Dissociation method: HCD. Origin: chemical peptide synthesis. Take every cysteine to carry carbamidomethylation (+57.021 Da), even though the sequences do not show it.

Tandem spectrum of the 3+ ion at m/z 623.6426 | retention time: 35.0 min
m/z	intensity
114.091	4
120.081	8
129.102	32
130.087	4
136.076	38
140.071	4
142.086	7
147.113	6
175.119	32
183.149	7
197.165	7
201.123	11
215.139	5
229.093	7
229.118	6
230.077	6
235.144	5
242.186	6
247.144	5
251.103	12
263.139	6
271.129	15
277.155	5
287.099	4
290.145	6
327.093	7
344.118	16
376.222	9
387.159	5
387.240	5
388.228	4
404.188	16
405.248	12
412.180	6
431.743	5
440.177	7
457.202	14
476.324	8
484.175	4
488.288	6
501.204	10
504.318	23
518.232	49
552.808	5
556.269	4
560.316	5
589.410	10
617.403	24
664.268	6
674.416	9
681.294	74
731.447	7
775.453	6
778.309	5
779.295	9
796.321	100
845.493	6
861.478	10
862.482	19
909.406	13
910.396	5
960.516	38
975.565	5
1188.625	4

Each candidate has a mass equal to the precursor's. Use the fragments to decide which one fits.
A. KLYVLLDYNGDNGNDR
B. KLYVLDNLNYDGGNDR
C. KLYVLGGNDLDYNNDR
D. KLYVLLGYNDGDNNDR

Option C.

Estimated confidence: very strong, 99%
Identified fragments:
y_1	175.119
y_2	290.145
y_3	404.188
y_4	518.232
y_5	681.294
y_6	796.321
y_7	909.406
b_2	242.186
b_3	405.248
b_4	504.318
b_5	617.403
b_7	731.447
b_8	845.493
b_9	960.516
b_11	1188.625
y_3-NH3	387.159
y_4-NH3	501.204
y_4-NH3(2+)	251.103
y_5-NH3	664.268
y_6-H2O	778.309
y_6-NH3	779.295
b_3-H2O	387.240
a_4	476.324
a_5	589.410
int DL-CO	201.123
int NN	229.093
int DL	229.118
int ND	230.077
int YV-CO	235.144
int YV	263.139
int LY	277.155
int GND	287.099
int NND	344.118
int LYV	376.222
imm. Y	136.076